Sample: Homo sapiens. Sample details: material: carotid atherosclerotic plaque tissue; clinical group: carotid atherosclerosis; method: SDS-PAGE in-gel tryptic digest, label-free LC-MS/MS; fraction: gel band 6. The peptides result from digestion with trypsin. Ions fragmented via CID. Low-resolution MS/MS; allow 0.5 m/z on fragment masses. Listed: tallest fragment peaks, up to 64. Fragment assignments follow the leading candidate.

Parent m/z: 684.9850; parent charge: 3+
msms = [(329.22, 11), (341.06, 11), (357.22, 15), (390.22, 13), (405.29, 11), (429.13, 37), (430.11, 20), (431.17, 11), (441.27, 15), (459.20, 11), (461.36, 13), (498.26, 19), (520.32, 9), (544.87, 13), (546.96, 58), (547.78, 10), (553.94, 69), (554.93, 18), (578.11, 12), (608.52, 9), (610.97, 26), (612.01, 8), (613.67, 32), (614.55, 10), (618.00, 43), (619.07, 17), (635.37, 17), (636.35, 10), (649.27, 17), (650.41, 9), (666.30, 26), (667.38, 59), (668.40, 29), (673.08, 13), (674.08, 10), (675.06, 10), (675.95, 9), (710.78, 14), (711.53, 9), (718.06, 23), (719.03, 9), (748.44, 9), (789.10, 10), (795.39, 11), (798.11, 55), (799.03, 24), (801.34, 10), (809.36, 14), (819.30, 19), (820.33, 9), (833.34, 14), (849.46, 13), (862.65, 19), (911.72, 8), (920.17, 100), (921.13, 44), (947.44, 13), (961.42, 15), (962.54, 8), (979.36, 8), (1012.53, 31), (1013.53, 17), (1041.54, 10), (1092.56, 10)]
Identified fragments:
578.11 y5
635.37 y6
795.39 y7
498.26 y9++
1092.56 y10
546.96 y10++
610.97 y11++
667.38 y12++
710.78 y13++
798.11 y14++
862.65 y15++
920.17 y16++
613.67 y16+++
459.20 b4
833.34 b7
961.42 b8
789.10 b14++ or y14-H2O++
962.54 b8 iso1
Assignment: DVDEC(pam)SLKPSIC(cam)GTAVC(cam)K (prob. 90%)
Molecular formula: C83H141N23O31S3 | Bond coverage: 11 of 17 | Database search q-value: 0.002 | Protein match: Vitamin K-dependent protein S (PROS1, P07225) | Protein positions: 201-218 | Taxon: Homo sapiens | Observed mass: 2051.933 Da | Order not shown by the fragments: D1-V2, S10-I11, T14-K18